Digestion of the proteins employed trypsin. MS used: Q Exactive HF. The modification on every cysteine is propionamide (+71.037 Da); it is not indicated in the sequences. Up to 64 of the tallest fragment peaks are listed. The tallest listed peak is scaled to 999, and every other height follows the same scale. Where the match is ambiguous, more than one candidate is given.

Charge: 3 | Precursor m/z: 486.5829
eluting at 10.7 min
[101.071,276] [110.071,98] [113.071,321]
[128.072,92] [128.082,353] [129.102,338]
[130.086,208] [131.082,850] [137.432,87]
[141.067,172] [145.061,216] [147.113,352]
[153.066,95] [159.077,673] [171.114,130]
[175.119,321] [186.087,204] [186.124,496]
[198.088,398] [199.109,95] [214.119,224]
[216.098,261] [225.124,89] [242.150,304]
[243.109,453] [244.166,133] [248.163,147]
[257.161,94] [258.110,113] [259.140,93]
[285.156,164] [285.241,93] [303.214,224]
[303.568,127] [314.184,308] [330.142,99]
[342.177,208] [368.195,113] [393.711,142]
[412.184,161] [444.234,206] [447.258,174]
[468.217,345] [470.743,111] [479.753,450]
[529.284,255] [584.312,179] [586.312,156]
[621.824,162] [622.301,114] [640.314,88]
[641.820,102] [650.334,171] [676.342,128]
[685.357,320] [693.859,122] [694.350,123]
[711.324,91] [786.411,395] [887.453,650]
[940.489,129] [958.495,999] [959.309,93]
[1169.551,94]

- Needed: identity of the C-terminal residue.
  K (lysine).

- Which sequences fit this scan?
  1. ASGANVATTTHQATK [99%]

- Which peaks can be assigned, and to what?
  147.113	y1+
248.163	y2+
447.258	y4+
584.312	y5+
685.357	y6+
786.411	y7+
393.711	y7++
887.453	y8+
444.234	y8++
958.495	y9+
479.753	y9++
529.284	y10++
586.312	y11++
621.824	y12++
650.334	y13++
693.859	y14++
159.077	b2+
216.098	b3+
129.102	y1-H2O+
130.086	y1-NH3+
940.489	y9-H2O+
470.743	y9-H2O++
641.820	y13-NH3++
141.067	b2-H2O+
198.088	b3-H2O+
131.082	a2+
145.061	int. SG
171.114	int. VA
186.087	int. AN
186.124	int. NV-CO
214.119	int. NV
243.109	int. GAN
285.156	int. ANV
330.142	int. SGAN
342.177	int. GANV
468.217	int. TTHQ
101.071	imm Q
110.071	imm H

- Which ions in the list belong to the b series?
  b2 and b3.

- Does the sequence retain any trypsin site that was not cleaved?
  No missed sites.

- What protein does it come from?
  E3 SUMO-protein ligase RanBP2 (RANBP2, A0A3Q1LLS4), residues 1385 to 1399.

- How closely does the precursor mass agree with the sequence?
  Taking 486.5829 as the calculated m/z, the error equals -0.1 ppm.